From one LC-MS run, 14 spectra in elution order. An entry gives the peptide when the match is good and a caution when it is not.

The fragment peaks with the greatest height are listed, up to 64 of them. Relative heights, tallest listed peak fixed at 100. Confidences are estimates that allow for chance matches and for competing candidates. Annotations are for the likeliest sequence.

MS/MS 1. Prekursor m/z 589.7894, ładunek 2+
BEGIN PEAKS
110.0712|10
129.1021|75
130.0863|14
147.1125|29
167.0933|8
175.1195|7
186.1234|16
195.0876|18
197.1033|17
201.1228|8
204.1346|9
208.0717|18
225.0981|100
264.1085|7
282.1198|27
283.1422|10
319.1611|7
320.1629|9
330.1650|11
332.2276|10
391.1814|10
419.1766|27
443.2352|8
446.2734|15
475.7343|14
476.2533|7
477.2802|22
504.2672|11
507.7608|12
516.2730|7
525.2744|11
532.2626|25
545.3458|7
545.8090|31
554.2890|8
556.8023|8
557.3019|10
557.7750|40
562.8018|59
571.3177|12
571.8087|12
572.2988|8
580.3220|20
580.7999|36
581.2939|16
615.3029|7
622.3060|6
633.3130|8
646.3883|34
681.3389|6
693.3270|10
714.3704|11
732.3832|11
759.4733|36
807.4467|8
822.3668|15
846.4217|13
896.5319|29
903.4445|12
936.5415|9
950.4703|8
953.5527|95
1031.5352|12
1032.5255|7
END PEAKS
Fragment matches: 147.11 [y1] | 204.13 [y2] | 693.33 [y7] | 822.37 [y8] | 950.47 [y9] | 475.73 [y9++] | 525.27 [y10++] | 557.30 [b5] | 129.10 [y1-H2O] | 130.09 [y1-NH3] | 186.12 [y2-H2O] | 1031.54 [y10-H2O] | 516.27 [y10-H2O++] | 201.12 [a2]
Peptide: EVKEAAESMGK
Confidence: 0.90
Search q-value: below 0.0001

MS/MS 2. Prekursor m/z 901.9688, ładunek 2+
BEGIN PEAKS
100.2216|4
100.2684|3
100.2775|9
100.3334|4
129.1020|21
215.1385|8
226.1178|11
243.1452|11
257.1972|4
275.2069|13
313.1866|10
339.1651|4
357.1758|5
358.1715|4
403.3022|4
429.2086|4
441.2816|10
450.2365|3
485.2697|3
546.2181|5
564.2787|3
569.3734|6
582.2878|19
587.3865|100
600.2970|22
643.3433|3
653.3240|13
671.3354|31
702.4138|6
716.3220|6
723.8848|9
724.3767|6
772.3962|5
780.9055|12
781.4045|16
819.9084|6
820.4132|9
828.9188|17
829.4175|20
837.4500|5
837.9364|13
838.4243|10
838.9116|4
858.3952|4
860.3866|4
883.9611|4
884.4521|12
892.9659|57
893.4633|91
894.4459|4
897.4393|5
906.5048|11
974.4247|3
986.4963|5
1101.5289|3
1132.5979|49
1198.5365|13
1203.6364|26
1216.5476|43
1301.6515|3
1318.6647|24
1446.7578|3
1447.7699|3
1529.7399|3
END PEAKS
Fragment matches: 275.21 [y2] | 403.30 [y3] | 587.39 [y5] | 702.41 [y6] | 906.50 [y8] | 1132.60 [y10] | 1203.64 [y11] | 1318.66 [y12] | 1446.76 [y13] | 723.88 [y13++] | 780.91 [y14++] | 837.45 [y15++] | 357.18 [b3] | 485.27 [b4] | 600.30 [b5] | 671.34 [b6] | 897.44 [b8] | 1101.53 [b10] | 1216.55 [b11] | 828.92 [b15++] | 129.10 [y1-H2O] | 257.20 [y2-H2O] | 569.37 [y5-H2O] | 772.40 [y14-NH3++] | 339.17 [b3-H2O] | 582.29 [b5-H2O] | 653.32 [b6-H2O] | 1198.54 [b11-H2O] | 819.91 [b15-H2O++] | 215.14 [a2] | 643.34 [a6] | 892.97 [p-H2O++] | 893.46 [p-NH3++] | 243.15 [NK internal] | 313.19 [PSK internal] | 358.17 [NKD internal] | 429.21 [NKDA internal] | 441.28 [PSKK internal] | 546.22 [PEGFD internal] | 781.40 [y14++ 13C] | 820.41 [b15-H2O++ 13C] | 829.42 [b15++ 13C] | 1447.77 [y13 13C]
Peptide: ELNKDAPEGFDPSKKK
Confidence: 0.99
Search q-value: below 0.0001

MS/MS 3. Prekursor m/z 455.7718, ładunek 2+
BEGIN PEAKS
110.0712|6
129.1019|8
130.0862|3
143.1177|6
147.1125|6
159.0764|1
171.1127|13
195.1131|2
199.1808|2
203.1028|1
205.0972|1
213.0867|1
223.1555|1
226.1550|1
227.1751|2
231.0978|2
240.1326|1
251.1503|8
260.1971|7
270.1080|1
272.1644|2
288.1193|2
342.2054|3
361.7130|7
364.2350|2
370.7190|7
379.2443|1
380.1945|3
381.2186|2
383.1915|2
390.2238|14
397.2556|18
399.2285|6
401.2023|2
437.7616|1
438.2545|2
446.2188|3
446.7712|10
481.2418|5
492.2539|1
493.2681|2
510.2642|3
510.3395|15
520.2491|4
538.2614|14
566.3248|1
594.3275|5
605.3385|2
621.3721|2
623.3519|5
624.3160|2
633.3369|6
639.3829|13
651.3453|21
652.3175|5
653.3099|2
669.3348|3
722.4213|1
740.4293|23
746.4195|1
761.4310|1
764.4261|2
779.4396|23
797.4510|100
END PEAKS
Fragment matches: 147.11 [y1] | 260.20 [y2] | 397.26 [y3] | 510.34 [y4] | 639.38 [y5] | 740.43 [y6] | 370.72 [y6++] | 797.45 [y7] | 399.23 [y7++] | 171.11 [b2] | 401.20 [b4] | 651.35 [b6] | 764.43 [b7] | 129.10 [y1-H2O] | 130.09 [y1-NH3] | 379.24 [y3-H2O] | 621.37 [y5-H2O] | 722.42 [y6-H2O] | 361.71 [y6-H2O++] | 779.44 [y7-H2O] | 390.22 [y7-H2O++] | 383.19 [b4-H2O] | 633.34 [b6-H2O] | 746.42 [b7-H2O] | 143.12 [a2] | 623.35 [a6] | 159.08 [GT internal] | 203.10 [TE-CO internal] | 213.09 [TE-H2O internal] | 223.16 [IH-CO internal] | 231.10 [TE internal] | 251.15 [IH internal] | 270.11 [GTE-H2O internal] | 288.12 [GTE internal] | 364.24 [IHL internal] | 380.19 [EIH internal] | 481.24 [TEIH internal] | 110.07 [Imm-H]
Peptide: IGTEIHLK
Confidence: 0.99
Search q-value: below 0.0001

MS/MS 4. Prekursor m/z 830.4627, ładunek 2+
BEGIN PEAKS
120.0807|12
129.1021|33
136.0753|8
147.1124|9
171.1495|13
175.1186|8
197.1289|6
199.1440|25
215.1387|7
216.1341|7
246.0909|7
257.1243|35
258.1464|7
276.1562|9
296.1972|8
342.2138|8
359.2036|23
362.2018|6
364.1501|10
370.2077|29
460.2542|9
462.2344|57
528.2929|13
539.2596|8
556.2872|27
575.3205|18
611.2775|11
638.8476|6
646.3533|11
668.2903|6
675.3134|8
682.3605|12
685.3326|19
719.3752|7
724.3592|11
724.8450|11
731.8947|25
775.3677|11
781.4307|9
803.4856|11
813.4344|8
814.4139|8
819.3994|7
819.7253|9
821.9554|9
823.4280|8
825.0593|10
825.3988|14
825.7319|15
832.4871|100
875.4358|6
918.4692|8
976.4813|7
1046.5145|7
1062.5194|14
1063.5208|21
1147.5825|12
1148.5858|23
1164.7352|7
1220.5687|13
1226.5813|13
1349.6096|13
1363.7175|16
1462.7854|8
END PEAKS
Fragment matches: 147.11 [y1] | 362.20 [y4] | 1147.58 [y11] | 199.14 [b2] | 129.10 [y1-H2O] | 171.15 [a2] | 821.96 [p-NH3++]
Peptide: VVVSKDETVIVEGSAK
Confidence: 0.90
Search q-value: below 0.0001

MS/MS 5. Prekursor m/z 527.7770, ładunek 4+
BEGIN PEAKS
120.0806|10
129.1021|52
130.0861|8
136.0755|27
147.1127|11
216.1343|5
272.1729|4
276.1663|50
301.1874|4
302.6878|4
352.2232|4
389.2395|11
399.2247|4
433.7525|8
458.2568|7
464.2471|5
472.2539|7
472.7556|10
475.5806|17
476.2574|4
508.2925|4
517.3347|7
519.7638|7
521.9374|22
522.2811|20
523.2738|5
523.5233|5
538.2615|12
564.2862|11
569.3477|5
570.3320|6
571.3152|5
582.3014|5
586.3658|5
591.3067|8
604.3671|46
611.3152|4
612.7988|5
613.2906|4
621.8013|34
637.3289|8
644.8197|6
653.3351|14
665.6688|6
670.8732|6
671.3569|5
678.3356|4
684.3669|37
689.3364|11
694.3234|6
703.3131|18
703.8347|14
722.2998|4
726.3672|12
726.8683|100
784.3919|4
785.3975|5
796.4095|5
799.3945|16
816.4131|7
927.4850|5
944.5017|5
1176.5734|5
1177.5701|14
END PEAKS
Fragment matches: 147.11 [y1] | 389.24 [y3] | 517.33 [y4] | 604.37 [y5] | 302.69 [y5++] | 352.22 [y6++] | 433.75 [y7++] | 591.31 [y10++] | 475.58 [y12+++] | 665.67 [y17+++] | 684.37 [b6] | 799.39 [b7] | 927.49 [b8] | 464.25 [b8++] | 564.29 [b10++] | 621.80 [b11++] | 129.10 [y1-H2O] | 130.09 [y1-NH3] | 582.30 [y10-H2O++] | 276.17 [b5-H2O++] | 519.76 [b9-H2O++] | 612.80 [b11-H2O++] | 613.29 [b11-NH3++] | 694.32 [b12-H2O++] | 523.27 [p-H2O++++] | 523.52 [p-NH3++++] | 216.13 [SK internal] | 136.08 [Imm-Y]
Peptide: LGRELDDKEADYVSKLEK
Confidence: 0.99
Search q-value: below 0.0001

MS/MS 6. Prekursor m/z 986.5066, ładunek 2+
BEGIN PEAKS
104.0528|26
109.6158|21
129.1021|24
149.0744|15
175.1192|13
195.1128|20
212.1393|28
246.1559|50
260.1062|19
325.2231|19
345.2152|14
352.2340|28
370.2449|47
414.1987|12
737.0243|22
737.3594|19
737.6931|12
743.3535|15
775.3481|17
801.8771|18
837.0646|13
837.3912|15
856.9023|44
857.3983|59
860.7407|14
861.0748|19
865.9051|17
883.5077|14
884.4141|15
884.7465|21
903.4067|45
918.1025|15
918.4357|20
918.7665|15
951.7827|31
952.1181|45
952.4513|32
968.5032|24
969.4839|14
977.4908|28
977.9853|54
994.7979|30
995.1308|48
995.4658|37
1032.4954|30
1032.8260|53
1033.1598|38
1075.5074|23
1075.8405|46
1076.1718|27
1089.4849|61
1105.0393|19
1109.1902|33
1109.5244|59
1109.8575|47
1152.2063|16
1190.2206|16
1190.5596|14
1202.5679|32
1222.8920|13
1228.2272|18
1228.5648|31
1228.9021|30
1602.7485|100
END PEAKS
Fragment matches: 175.12 [y1] | 246.16 [y2] | 775.35 [y7] | 903.41 [y9] | 1089.48 [y10] | 1202.57 [y11] | 1602.75 [y15] | 801.88 [y15++] | 865.91 [y16++] | 370.24 [b3] | 883.51 [b8] | 856.90 [y16-H2O++] | 857.40 [y16-NH3++] | 352.23 [b3-H2O] | 977.49 [p-H2O++] | 977.99 [p-NH3++]
Peptide: KIQPSCIIWGAGHYGDAR
Confidence: 0.90
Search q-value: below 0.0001

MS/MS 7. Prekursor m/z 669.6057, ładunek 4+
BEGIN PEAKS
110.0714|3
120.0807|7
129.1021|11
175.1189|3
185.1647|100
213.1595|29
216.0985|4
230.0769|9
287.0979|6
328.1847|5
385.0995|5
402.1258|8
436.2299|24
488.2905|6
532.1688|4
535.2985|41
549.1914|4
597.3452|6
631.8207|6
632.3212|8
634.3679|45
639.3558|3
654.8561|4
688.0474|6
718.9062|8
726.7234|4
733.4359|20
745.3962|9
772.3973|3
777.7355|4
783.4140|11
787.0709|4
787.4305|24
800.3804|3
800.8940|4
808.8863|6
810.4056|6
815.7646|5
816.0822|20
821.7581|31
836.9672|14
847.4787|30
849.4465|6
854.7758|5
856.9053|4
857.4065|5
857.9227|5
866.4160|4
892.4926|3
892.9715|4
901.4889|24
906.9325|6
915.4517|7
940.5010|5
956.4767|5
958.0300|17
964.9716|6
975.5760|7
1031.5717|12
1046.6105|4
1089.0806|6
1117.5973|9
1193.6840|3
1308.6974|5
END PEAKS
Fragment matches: 175.12 [y1] | 436.23 [y4] | 535.30 [y5] | 634.37 [y6] | 733.44 [y7] | 847.48 [y8] | 975.58 [y9] | 488.29 [y9++] | 1046.61 [y10] | 1193.68 [y11] | 597.35 [y11++] | 1308.70 [y12] | 654.86 [y12++] | 718.91 [y13++] | 787.43 [y14++] | 836.97 [y15++] | 901.49 [y16++] | 958.03 [y17++] | 1031.57 [y18++] | 688.05 [y18+++] | 1089.08 [y19++] | 1117.60 [y20++] | 745.40 [y20+++] | 783.41 [y21+++] | 821.76 [y22+++] | 854.78 [y23+++] | 213.16 [b2] | 328.18 [b3] | 892.49 [y16-H2O++] | 892.97 [y16-NH3++] | 857.41 [b8-NH3] | 185.16 [a2] | 230.08 [DN internal] | 287.10 [DNG internal] | 402.13 [DNGD internal] | 110.07 [Imm-H] | 120.08 [Imm-F]
Peptide: LVDNGDFLEVHKDFAKNVVVGFGR
Confidence: 0.99
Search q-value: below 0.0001

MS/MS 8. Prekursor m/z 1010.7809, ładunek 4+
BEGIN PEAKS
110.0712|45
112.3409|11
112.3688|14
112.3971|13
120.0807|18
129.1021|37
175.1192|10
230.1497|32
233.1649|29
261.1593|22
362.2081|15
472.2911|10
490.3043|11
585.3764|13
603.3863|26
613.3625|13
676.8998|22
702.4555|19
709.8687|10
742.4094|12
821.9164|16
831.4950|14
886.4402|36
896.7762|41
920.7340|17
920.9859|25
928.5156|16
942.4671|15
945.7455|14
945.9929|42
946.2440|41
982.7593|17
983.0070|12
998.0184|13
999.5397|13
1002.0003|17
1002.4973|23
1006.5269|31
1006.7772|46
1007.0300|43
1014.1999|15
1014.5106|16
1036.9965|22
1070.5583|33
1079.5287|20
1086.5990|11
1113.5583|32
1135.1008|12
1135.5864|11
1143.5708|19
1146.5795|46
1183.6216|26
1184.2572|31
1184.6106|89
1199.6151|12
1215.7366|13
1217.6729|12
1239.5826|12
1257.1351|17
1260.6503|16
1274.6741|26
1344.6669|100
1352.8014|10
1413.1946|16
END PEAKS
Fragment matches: 175.12 [y1] | 709.87 [y12++] | 821.92 [y14++] | 886.44 [y15++] | 1037.00 [y17++] | 1239.58 [y20++] | 1344.67 [y22++] | 896.78 [y22+++] | 1413.19 [y23++] | 942.47 [y23+++] | 1070.56 [y27+++] | 1113.56 [y28+++] | 1146.58 [y29+++] | 1184.26 [y30+++] | 1260.65 [y32+++] | 945.75 [y32++++] | 261.16 [b2] | 362.21 [b3] | 490.30 [b4] | 603.39 [b5] | 702.46 [b6] | 831.50 [b7] | 1215.74 [b11] | 1352.80 [b12] | 676.90 [b12++] | 472.29 [b4-H2O] | 585.38 [b5-H2O] | 233.16 [a2] | 1006.53 [p-NH3++++] | 230.15 [TK internal] | 110.07 [Imm-H] | 120.08 [Imm-F] | 945.99 [y32++++ 13C] | 946.24 [y32++++ 13C2] | 1006.78 [p-NH3++++ 13C] | 1007.03 [p-NH3++++ 13C2]
Peptide: LFTKLVEGITLHPIYNKWDEHSPVMPAGQFPYRR
Confidence: 0.90
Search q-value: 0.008

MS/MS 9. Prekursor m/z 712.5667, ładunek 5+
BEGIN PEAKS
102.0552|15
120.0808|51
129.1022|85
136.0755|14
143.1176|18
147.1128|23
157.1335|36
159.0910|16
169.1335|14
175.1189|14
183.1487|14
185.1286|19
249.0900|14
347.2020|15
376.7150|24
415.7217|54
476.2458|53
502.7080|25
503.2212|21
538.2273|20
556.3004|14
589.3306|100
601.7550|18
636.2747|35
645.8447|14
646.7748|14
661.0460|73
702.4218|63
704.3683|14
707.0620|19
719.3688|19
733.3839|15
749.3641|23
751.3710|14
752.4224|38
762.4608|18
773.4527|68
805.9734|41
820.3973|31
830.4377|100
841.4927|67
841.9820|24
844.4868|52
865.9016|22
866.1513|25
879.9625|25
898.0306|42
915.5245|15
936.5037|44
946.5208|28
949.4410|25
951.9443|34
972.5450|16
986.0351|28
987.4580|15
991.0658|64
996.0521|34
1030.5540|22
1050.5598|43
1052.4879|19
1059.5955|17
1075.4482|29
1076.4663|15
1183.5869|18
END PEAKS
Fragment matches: 147.11 [y1] | 733.38 [y6] | 830.44 [y7] | 415.72 [y7++] | 1030.55 [y9] | 185.13 [b2] | 129.10 [y1-H2O] | 157.13 [a2] | 102.06 [Imm-E] | 120.08 [Imm-F] | 159.09 [Imm-W]
Peptide: ALTM(+15.99)VPAGKIHDKEEANWNFFLSLPDVDRTK
Confidence: 0.60
Likely co-fragmented peptide: GIDGFTGANDGASGAAAILETAR (3+, m/z 712.35): 175.12 [y1] | 347.20 [y3] | 476.25 [y4] | 589.33 [y5] | 773.45 [y7] | 844.49 [y8] | 915.52 [y9] | 972.55 [y10] | 1076.47 [b12]

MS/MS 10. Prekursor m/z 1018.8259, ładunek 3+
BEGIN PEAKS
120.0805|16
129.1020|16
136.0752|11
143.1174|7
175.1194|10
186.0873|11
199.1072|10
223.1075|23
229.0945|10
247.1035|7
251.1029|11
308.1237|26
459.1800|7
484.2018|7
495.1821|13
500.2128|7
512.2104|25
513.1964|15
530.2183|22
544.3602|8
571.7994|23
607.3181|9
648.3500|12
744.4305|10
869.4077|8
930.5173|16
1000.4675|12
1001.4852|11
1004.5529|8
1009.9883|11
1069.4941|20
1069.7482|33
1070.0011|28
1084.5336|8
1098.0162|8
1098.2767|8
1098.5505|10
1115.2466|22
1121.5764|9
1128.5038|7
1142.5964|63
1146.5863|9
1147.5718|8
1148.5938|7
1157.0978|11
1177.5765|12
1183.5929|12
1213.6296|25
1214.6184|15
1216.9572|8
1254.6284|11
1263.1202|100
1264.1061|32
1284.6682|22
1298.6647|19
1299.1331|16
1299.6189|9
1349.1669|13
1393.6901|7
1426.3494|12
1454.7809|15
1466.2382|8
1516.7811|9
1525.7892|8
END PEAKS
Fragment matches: 175.12 [y1] | 544.36 [y5] | 744.43 [y7] | 930.52 [y8] | 1142.60 [y10] | 571.80 [y10++] | 1213.63 [y11] | 607.32 [y11++] | 1284.67 [y12] | 1454.78 [y14] | 1525.79 [y15] | 1121.58 [y22++] | 1157.10 [y23++] | 1214.62 [y24++] | 1263.12 [y25++] | 1298.66 [y26++] | 1349.17 [y27++] | 459.18 [b5] | 530.22 [b6] | 1148.59 [y23-NH3++] | 1254.63 [y25-NH3++] | 512.21 [b6-H2O] | 513.20 [b6-NH3] | 186.09 [GQ internal] | 484.20 [PDAAE internal]
Peptide: GDGQTAPDAAELTGNMAGLAAPDWAEGLKAR
Confidence: 0.99
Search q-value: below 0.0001

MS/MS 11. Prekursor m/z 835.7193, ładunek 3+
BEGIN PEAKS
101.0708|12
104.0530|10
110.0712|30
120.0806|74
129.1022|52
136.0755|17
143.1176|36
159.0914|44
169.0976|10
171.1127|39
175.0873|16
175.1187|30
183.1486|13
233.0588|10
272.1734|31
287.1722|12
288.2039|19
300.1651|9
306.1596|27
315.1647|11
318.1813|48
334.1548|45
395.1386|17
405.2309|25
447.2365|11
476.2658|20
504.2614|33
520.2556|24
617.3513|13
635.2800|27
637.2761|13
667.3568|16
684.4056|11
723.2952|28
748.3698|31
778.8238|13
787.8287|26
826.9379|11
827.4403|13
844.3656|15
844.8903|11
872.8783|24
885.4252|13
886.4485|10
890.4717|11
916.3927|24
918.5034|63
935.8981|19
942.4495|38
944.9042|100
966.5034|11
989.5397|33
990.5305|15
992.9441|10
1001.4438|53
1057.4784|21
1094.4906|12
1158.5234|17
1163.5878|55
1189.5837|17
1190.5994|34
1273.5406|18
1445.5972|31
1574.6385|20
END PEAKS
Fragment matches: 175.12 [y1] | 405.23 [y3] | 520.26 [y4] | 635.28 [y5] | 748.37 [y6] | 885.43 [y7] | 942.45 [y8] | 1057.48 [y9] | 1158.52 [y10] | 1273.54 [y11] | 637.28 [y11++] | 1445.60 [y13] | 723.30 [y13++] | 1574.64 [y14] | 787.83 [y14++] | 844.37 [y15++] | 872.88 [y16++] | 916.39 [y17++] | 944.90 [y18++] | 1001.44 [y19++] | 1094.49 [y20++] | 171.11 [b2] | 318.18 [b3] | 504.26 [b4] | 617.35 [b5] | 778.82 [y14-H2O++] | 935.90 [y18-H2O++] | 992.94 [y19-NH3++] | 143.12 [a2] | 476.27 [a4] | 306.16 [FW-CO internal] | 315.16 [LGSG internal] | 334.15 [FW internal] | 447.24 [FWL internal] | 104.05 [Imm-M] | 110.07 [Imm-H] | 120.08 [Imm-F] | 159.09 [Imm-W]
Peptide: AVFWLGSGIEGDDTDGHIDDMVR
Confidence: 0.99
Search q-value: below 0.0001

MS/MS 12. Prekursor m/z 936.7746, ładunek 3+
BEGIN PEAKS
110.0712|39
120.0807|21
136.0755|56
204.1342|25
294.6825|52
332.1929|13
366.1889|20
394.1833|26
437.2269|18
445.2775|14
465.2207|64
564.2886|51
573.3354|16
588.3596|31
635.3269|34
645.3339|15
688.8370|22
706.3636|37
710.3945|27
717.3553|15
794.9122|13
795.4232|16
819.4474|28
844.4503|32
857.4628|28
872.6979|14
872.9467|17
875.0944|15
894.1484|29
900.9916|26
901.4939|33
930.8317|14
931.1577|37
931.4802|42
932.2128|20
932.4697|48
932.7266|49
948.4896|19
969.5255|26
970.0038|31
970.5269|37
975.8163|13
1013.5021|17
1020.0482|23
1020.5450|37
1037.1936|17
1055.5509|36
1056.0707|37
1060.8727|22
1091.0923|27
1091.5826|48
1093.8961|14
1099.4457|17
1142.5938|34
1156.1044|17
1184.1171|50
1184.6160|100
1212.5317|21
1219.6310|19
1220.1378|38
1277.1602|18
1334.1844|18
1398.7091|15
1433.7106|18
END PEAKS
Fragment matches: 204.13 [y2] | 332.19 [y3] | 445.28 [y4] | 573.34 [y5] | 710.39 [y6] | 857.46 [y7] | 1142.59 [y10] | 645.33 [y11++] | 1433.71 [y13] | 717.36 [y13++] | 1099.45 [b10] | 1212.53 [b11] | 110.07 [Imm-H] | 120.08 [Imm-F] | 136.08 [Imm-Y]
Peptide: YGDNPHQEASLYGSFGDIFHQLQGK
Confidence: 0.90
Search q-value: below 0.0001

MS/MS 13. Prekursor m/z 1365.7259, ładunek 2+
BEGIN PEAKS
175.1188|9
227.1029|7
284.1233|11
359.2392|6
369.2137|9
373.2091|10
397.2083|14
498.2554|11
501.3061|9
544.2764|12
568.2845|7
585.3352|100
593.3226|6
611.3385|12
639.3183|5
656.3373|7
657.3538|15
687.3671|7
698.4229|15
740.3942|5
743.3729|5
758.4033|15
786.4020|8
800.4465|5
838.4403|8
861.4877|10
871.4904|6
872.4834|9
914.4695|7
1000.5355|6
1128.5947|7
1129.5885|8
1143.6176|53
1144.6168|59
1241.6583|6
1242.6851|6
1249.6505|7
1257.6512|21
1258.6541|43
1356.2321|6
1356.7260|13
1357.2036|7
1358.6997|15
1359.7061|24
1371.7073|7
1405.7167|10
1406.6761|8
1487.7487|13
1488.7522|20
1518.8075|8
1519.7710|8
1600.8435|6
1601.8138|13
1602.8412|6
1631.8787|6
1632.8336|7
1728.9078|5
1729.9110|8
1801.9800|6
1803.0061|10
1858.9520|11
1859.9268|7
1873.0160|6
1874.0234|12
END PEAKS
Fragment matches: 175.12 [y1] | 359.24 [y3] | 1359.71 [y11] | 1143.62 [b10] | 1258.65 [b11] | 1371.71 [b12] | 1518.81 [b13] | 1356.73 [p-H2O++] | 1357.20 [p-NH3++] | 1144.62 [b10 13C]
Peptide: IVQIYNPVDTDLFRPAEDREAIR
Confidence: 0.55

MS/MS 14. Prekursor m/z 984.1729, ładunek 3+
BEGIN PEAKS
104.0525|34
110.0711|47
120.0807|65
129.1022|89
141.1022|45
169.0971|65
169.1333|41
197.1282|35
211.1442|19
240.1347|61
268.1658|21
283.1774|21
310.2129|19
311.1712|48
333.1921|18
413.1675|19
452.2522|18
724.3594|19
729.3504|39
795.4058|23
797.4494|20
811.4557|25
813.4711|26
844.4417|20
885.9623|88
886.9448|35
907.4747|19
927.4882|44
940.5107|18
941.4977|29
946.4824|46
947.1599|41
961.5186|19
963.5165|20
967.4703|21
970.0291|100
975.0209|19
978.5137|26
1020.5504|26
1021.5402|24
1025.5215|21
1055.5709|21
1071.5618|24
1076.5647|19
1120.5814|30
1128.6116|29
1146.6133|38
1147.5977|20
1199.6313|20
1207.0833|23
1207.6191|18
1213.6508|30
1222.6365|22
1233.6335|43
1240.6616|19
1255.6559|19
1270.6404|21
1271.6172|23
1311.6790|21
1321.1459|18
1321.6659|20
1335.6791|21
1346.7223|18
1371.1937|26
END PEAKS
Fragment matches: 333.19 [y2] | 1146.61 [y10] | 1233.63 [y11] | 1346.72 [y12] | 963.52 [y17++] | 1055.57 [y19++] | 1270.64 [y22++] | 946.48 [y25+++] | 211.14 [b2] | 129.10 [y1-H2O] | 1120.58 [b10-H2O] | 978.51 [p-NH3+++] | 104.05 [Imm-M] | 110.07 [Imm-H]
Peptide: IPAEDWEALLESLHLSPSSLGLQMWK
Confidence: 0.90
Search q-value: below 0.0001

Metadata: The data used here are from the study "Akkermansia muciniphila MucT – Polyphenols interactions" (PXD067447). Source species: Akkermansia muciniphila ATCC BAA-835. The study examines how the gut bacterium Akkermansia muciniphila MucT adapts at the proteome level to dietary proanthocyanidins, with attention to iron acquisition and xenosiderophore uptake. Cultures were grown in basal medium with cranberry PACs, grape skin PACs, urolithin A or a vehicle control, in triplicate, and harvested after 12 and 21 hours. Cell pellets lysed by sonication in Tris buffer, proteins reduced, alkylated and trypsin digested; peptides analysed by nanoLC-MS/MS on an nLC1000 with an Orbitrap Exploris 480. The digesting enzyme was trypsin. The mass spectrometer used was Orbitrap Exploris 480, with HCD as the fragmentation method.